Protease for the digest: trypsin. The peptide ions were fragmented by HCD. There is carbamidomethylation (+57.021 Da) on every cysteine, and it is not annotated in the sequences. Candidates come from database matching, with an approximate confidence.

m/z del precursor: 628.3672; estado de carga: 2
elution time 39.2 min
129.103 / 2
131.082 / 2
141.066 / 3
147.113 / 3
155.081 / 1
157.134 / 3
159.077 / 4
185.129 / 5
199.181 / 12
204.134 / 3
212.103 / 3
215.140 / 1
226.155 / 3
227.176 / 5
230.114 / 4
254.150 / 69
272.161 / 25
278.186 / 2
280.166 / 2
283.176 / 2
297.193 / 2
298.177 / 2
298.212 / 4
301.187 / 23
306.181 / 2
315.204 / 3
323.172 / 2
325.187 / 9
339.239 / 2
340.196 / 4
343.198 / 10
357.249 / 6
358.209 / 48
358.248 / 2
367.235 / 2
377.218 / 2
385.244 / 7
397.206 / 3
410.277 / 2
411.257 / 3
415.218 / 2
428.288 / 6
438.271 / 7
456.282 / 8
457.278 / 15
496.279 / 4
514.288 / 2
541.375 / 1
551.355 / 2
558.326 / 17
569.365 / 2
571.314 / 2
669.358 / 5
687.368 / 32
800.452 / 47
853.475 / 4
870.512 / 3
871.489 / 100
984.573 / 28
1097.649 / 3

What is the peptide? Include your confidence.
1. GTLIAIQ[+0.9840]TVGPGK, probability 99%

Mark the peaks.
129.103 (y1-H2O), 131.082 (a2), 141.066 (b2-H2O), 147.113 (y1), 155.081 (internal GP), 157.134 (internal IA-CO), 159.077 (b2), 185.129 (internal IA), 199.181 (internal LI-CO), 204.134 (y2), 212.103 (internal GPG), 215.140 (internal TL), 227.176 (internal LI), 254.150 (b3-H2O), 272.161 (b3), 283.176 (y3-H2O), 298.212 (internal LIA), 301.187 (y3), 340.196 (y4-H2O), 357.249 (a4), 358.209 (y4), 367.235 (b4-H2O), 385.244 (b4), 415.218 (internal AIQ[+0.9840]T), 428.288 (a5), 438.271 (b5-H2O), 456.282 (b5), 457.278 (y5), 541.375 (a6), 551.355 (b6-H2O), 558.326 (y6), 569.365 (b6), 669.358 (y7-H2O), 687.368 (y7), 800.452 (y8), 853.475 (y9-H2O), 871.489 (y9), 984.573 (y10), 1097.649 (y11)

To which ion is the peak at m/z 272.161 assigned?
Assignment for m/z 272.161: b3, i.e. the first 3 residues (GTL), charge 1+.

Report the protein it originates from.
Histone-lysine N-methyltransferase SETDB1 (SETDB1, Q15047), residues 216 to 228.